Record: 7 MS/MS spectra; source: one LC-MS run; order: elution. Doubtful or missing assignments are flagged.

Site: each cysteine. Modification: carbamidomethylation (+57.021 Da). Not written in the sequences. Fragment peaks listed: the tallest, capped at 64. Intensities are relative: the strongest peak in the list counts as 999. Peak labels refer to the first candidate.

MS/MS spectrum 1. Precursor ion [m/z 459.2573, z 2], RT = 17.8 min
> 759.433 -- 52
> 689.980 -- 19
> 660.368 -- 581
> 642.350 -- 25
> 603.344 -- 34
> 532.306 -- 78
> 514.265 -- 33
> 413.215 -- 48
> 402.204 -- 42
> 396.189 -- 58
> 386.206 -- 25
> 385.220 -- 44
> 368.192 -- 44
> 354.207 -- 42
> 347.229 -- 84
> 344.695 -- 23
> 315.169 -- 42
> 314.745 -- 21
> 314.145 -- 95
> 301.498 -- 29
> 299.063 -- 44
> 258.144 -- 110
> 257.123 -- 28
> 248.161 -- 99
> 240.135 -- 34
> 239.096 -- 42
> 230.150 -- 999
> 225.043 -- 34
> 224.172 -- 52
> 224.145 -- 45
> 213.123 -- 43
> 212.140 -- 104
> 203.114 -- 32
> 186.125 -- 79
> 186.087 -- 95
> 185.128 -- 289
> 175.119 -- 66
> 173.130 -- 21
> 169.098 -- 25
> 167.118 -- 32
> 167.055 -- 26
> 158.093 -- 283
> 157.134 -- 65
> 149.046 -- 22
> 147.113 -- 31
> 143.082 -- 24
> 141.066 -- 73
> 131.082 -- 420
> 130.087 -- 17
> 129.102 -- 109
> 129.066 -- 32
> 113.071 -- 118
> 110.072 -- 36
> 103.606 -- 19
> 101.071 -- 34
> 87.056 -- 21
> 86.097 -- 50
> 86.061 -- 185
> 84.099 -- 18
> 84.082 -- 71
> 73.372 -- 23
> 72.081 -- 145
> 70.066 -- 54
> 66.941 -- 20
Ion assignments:
147.113 y1
532.306 y5
603.344 y6
186.125 b2
315.169 b3
386.206 b4
129.102 y1-H2O
130.087 y1-NH3
258.144 y5-NH3 2+
169.098 b2-NH3
368.192 b4-H2O
84.082 K-NH3 immonium
86.097 L/I immonium
87.056 N immonium
Rank 1: KGEAGNTLK
Confidence in the match: weak
Could also be: -

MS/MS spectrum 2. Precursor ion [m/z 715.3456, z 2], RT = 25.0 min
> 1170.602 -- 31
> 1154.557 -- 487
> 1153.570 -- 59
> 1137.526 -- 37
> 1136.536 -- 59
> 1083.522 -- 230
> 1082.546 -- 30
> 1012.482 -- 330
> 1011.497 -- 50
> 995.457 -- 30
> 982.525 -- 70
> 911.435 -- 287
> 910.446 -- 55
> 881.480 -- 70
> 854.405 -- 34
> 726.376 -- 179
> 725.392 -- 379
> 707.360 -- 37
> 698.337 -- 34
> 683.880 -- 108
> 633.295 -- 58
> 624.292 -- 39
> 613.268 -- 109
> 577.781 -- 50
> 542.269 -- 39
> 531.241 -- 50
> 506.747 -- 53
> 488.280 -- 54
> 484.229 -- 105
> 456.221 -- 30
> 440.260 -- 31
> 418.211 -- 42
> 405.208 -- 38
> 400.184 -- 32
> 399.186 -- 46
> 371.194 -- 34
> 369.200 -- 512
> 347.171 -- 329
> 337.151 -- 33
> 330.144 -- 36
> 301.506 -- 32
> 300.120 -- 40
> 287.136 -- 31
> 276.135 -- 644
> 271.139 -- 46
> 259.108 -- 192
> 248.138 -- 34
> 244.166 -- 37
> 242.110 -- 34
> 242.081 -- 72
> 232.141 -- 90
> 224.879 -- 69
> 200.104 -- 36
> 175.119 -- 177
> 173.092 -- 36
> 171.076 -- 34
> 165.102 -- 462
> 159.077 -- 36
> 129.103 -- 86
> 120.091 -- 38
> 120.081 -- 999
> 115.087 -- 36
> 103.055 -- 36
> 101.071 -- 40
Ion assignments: none made
Rank 1: unknown

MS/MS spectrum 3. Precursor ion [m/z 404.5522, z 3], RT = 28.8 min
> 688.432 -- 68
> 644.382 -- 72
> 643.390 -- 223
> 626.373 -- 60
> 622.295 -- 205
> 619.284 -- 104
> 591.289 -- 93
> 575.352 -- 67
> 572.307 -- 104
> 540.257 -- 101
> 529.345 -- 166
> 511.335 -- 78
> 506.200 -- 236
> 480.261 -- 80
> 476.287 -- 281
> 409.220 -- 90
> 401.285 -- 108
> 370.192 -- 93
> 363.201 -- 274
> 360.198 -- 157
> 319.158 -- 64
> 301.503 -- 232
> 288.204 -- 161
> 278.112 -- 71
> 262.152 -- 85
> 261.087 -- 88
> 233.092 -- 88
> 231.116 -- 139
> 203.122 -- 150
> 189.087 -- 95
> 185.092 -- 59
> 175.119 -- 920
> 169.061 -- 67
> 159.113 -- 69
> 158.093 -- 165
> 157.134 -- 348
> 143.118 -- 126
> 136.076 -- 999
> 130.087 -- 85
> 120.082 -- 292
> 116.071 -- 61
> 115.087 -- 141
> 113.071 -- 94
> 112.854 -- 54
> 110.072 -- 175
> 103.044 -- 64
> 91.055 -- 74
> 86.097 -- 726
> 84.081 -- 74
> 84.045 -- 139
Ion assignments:
175.119 y1
262.152 y2
363.201 y3
476.287 y4
575.352 y5
688.432 y6
158.093 y1-NH3
169.061 b2-H2O
506.200 b5-H2O
619.284 b6-H2O
84.045 E-H2O immonium
86.097 L/I immonium
110.072 H immonium
Rank 1: EGAEHLVLTSR
Confidence in the match: very strong
Could also be: -

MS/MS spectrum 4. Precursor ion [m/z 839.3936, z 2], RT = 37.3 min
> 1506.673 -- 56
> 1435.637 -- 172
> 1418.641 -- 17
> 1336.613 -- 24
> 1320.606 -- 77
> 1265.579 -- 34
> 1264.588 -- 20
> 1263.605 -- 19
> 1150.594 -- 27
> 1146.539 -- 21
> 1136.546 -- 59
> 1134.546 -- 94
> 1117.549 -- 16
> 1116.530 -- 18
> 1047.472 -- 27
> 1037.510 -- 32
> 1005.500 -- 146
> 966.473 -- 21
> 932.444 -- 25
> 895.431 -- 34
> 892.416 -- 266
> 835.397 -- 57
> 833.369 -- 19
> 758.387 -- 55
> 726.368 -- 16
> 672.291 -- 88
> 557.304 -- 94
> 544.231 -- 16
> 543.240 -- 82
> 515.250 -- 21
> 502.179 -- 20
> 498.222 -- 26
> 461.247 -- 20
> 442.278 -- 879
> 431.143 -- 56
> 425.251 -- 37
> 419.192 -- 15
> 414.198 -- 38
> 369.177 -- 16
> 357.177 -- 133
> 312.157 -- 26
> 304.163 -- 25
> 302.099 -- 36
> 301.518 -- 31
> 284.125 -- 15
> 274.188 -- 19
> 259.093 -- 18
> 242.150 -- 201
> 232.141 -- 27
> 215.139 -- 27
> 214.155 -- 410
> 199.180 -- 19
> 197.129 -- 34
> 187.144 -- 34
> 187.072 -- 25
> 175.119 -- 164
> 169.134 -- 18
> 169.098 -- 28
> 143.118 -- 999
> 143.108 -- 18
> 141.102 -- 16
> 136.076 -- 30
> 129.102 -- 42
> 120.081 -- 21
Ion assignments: none made
Rank 1: unidentified

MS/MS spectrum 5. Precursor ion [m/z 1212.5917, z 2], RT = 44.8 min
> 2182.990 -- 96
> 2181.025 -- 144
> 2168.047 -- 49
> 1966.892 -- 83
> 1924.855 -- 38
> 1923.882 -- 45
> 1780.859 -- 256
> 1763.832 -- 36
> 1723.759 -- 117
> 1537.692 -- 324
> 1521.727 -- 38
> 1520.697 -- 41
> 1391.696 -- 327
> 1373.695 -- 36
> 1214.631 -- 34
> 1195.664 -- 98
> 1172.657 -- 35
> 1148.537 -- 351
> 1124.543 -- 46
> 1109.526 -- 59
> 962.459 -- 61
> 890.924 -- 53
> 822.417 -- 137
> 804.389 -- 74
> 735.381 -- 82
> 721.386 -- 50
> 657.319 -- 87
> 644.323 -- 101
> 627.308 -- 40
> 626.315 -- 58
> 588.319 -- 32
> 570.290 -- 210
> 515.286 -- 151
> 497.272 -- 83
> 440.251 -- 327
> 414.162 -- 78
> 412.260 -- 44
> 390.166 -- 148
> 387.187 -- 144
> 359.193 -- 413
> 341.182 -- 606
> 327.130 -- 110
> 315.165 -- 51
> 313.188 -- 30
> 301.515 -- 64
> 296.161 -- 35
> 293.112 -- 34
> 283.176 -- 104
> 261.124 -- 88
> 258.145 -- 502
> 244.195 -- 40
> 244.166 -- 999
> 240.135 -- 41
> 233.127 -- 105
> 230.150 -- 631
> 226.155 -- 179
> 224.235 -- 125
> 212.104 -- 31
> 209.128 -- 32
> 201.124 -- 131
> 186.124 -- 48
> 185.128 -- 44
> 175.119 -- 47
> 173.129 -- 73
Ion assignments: none made
Rank 1: unidentified

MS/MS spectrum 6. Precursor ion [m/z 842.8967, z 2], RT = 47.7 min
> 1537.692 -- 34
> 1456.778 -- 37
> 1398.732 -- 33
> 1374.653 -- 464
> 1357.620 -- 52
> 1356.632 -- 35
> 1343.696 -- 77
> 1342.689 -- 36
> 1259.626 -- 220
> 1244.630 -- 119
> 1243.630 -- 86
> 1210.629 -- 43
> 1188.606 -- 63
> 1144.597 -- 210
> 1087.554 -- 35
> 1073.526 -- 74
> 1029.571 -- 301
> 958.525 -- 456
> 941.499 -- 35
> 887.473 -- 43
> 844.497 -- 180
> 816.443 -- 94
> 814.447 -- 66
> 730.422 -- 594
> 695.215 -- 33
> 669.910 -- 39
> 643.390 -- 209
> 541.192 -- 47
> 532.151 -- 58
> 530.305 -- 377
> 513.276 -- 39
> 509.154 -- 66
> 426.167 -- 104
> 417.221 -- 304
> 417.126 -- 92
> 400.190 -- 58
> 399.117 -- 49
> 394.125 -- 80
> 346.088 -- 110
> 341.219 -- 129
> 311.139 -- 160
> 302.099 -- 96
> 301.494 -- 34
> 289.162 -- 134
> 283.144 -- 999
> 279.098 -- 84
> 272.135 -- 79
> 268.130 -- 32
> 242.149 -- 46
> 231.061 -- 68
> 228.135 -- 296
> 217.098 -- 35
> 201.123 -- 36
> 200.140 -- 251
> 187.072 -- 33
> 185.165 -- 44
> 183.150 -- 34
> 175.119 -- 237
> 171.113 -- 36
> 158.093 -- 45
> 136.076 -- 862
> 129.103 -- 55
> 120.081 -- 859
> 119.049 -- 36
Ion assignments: none made
Rank 1: none found

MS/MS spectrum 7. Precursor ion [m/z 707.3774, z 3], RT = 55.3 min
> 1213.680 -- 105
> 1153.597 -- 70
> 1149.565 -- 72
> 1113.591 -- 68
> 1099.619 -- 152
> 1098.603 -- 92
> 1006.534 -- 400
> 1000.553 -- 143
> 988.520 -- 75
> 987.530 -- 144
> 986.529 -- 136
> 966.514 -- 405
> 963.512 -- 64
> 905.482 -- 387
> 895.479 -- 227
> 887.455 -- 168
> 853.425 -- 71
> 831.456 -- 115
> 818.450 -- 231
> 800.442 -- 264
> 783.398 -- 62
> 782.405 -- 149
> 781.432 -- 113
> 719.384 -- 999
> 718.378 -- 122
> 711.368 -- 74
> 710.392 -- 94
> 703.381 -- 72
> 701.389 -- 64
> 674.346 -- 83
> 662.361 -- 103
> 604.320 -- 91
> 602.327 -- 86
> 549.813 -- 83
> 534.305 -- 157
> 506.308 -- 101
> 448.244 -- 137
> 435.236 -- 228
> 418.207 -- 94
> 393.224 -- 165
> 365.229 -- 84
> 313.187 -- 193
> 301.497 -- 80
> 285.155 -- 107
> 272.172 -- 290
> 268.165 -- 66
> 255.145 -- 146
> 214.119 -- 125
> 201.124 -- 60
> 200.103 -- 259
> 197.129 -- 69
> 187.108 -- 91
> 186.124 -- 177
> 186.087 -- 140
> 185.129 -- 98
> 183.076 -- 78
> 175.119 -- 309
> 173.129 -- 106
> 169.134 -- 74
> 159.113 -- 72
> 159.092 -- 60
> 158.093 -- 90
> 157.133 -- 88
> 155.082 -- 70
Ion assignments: none made
Rank 1: unknown

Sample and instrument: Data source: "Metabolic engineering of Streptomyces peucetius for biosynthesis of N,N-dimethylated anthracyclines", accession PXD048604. Biological source: Streptomyces peucetius subsp. caesius. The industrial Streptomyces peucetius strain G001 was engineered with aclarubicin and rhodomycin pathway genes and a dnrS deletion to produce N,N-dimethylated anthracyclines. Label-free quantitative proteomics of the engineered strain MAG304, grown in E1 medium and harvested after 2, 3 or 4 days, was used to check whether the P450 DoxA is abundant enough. The digesting enzyme was trypsin. The peptide ions were fragmented by HCD; the mass spectrometer was Q Exactive HF.